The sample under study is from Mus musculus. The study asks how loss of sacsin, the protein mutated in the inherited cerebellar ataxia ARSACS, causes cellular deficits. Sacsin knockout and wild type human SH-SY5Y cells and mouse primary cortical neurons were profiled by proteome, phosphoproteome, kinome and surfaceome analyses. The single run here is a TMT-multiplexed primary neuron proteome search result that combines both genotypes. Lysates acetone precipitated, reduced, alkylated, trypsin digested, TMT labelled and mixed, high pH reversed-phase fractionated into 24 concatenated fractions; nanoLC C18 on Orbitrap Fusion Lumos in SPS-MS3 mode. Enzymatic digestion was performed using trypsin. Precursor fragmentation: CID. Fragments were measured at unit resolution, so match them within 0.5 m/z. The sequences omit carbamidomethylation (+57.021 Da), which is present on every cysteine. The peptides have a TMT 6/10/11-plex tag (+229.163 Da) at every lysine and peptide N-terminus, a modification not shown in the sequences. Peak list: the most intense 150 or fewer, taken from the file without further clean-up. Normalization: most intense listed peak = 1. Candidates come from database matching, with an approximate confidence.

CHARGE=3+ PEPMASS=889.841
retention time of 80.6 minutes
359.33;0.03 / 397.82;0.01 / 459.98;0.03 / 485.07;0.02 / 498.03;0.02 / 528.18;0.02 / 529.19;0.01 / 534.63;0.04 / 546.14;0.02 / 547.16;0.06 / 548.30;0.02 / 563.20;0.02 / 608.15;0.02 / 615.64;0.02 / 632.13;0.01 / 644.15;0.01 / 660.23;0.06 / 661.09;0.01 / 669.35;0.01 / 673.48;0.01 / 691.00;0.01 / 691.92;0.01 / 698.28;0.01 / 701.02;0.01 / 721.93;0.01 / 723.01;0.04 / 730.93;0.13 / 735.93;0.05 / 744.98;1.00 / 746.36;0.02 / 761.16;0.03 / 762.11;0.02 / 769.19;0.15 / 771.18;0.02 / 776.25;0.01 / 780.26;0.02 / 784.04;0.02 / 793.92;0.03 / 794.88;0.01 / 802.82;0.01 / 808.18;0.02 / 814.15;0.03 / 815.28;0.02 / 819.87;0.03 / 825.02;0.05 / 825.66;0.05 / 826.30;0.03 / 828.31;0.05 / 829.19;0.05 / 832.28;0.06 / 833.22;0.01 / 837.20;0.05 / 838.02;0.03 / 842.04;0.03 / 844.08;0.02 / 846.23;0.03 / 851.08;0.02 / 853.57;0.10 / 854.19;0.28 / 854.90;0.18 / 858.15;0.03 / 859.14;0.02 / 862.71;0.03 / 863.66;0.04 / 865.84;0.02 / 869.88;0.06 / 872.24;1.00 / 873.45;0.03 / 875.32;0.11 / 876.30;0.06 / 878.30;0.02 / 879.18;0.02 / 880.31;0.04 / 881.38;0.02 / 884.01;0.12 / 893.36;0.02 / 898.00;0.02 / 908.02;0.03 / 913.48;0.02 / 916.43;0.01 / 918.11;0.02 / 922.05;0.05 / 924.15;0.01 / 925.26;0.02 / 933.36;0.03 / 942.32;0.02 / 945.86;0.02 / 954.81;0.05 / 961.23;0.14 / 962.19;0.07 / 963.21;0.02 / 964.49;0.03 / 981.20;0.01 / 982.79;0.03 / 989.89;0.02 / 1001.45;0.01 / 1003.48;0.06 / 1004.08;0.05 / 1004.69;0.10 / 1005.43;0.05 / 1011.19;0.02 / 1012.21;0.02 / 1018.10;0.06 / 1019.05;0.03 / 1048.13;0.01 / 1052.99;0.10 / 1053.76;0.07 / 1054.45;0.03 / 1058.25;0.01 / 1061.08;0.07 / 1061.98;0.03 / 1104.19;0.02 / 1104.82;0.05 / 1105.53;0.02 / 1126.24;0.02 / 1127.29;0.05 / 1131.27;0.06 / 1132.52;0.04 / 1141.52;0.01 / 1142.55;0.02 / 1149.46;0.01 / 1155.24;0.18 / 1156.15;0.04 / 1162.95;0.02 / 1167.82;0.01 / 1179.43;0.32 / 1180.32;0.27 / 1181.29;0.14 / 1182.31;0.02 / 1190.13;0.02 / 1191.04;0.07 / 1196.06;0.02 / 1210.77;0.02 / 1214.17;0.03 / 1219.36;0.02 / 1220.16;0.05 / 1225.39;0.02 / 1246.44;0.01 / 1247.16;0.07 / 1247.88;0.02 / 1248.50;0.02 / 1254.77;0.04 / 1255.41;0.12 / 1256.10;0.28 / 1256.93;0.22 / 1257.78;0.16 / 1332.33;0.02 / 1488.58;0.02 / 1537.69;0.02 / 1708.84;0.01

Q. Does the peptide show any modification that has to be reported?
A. No reportable modification.

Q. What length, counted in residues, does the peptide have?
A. 20 residues in total.

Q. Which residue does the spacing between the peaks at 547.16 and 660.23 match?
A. Gap 113.07: leucine or isoleucine (L/I), residue mass 113.08.

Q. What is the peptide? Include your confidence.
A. ETSITAEGLKPASVYVFQIR
Posterior probability: 99%

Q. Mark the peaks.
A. b1 (359.33), b3 (547.16), b3 isotope (548.30), y4 (563.20), b4 (660.23), b4 isotope (661.09), y18-18^3+ (730.93), b10^2+ (744.98), y11^2+ (769.19), y13^2+ (854.19), b13^2+ (872.24), precursor-18^3+ (884.01), b14^2+ (922.05), b7 (961.23), b7 isotope (962.19), y16^2+ (1004.69), b16^2+ (1052.99), y17^2+ (1061.08), y18^2+ (1104.82), y19^2+ (1155.24), y10 (1179.43), y10 isotope (1180.32), b19^2+ (1247.16)

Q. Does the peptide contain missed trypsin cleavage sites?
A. There are none.